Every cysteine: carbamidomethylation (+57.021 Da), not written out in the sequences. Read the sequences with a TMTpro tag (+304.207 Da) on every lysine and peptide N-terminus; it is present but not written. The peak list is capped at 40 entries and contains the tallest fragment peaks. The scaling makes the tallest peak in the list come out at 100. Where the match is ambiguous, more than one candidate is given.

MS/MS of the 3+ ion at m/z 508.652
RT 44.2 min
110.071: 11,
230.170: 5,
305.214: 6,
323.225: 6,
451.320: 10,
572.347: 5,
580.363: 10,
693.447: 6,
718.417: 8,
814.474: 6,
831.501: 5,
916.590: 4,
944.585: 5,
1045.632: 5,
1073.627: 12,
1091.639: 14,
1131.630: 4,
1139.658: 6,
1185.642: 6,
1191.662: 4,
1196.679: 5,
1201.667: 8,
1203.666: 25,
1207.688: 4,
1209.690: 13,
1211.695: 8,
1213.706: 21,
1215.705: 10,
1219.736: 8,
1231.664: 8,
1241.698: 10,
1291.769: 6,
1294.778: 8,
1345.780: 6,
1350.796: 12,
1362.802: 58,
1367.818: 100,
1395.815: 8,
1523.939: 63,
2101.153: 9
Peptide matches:
1. RQELLEK, very likely, 85%
Modified residues: only the fixed ones
Molecular formula: C55[13C]14H120N14[15N]4O19
Calculated monoisotopic mass: 1522.9328 Da
Bond coverage: 4 of 6
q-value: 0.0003
Neutral mass: 1522.934 Da
Stretches of unproven order: R1-E3
Peak identities:
305.214: tag ion
451.320: y1
572.347: b2-NH3
580.363: y2
693.447: y3
718.417: b3
814.474: b4-NH3
831.501: b4
916.590: a5
944.585: b5
1045.632: a6
1073.627: b6
1523.939: precursor

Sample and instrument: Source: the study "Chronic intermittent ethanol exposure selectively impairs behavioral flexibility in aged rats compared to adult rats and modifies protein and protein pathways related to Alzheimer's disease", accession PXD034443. Taxon: Rattus norvegicus. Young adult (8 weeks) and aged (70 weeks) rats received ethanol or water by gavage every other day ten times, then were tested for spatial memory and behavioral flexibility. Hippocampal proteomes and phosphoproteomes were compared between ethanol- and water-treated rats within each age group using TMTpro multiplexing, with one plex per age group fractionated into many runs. Recorded for this sample: material: hippocampus; time: young adult (8 weeks old at start); tmt mix: ethanol gavage and water gavage rats; fraction: 2. The peptides come from proteins digested with trypsin. Analysis was carried out on Q Exactive HF.